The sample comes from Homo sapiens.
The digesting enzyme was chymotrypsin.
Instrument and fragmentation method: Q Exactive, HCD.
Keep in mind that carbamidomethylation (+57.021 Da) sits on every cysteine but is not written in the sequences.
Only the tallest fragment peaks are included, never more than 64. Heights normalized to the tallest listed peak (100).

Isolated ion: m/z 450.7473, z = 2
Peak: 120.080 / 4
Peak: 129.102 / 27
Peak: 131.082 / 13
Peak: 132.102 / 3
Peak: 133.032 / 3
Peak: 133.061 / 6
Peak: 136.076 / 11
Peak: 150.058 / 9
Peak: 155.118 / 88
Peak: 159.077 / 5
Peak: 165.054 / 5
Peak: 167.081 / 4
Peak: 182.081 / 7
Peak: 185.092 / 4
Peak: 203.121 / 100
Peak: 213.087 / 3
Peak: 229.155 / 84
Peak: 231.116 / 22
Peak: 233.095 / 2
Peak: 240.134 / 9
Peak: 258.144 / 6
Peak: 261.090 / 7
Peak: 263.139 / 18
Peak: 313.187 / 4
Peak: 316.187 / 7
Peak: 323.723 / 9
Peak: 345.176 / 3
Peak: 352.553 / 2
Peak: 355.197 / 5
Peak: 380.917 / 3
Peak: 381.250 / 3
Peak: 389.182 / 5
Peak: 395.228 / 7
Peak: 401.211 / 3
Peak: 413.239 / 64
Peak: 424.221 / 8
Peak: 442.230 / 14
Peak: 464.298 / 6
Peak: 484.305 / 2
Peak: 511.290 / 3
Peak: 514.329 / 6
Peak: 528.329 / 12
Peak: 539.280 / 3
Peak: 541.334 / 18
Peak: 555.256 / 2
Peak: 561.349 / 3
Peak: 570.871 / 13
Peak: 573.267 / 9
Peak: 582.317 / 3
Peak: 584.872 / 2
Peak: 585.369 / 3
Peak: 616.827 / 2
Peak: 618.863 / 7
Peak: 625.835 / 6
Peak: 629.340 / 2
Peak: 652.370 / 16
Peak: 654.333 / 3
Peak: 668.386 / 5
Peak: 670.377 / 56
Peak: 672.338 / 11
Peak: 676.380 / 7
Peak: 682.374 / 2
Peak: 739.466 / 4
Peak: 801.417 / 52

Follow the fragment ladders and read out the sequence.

For the precursor at m/z 450.7473 in charge state 2+, the neutral mass is 899.480 Da.

y series | from C-terminus | start H2O + H+ (19.018):
y1 132.102: +113.084 = L/I
y2 229.155: +97.053 = P
y3 316.187: +87.032 = S
y4 413.239: +97.052 = P
y5 541.334: +128.095 = K
y6 670.377: +129.043 = E
y7 801.417: +131.040 = M
Remainder from the last y ion to MH+: 99.07 = V

b-ion series, N-terminus onward, starting at 1.007 (a proton):
b2 231.116: +230.109 = possibly E + T, or M + V (order not shown)
b(n) 672.338: +441.222 = a gap of unknown composition
MH+ less water exceeds the last b ion by 210.14, corresponding to possibly L/I + P (order not shown)

The sequence assigned to this spectrum is VMEKPSPL, and its computed mass is 899.479 Da. Telling L from I takes more than these masses.

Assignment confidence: 99%
Annotated peaks: y_1 (132.102), int(PS-H2O) (167.081), int(PS) (185.092), a_2 (203.121), y_2 (229.155), b_2 (231.116), int(ME-CO) (233.095), int(EK-H2O) (240.134), int(EK) (258.144), int(ME) (261.090), int(KPS) (313.187), y_3 (316.187), int(EKP) (355.197), int(MEK) (389.182), y_4-H2O (395.228), y_7²⁺ (401.211), y_4 (413.239), precursor-NH3²⁺ (442.230), y_5 (541.334), y_6-H2O (652.370), b_6-H2O (654.333), y_6 (670.377), b_6 (672.338), y_7 (801.417)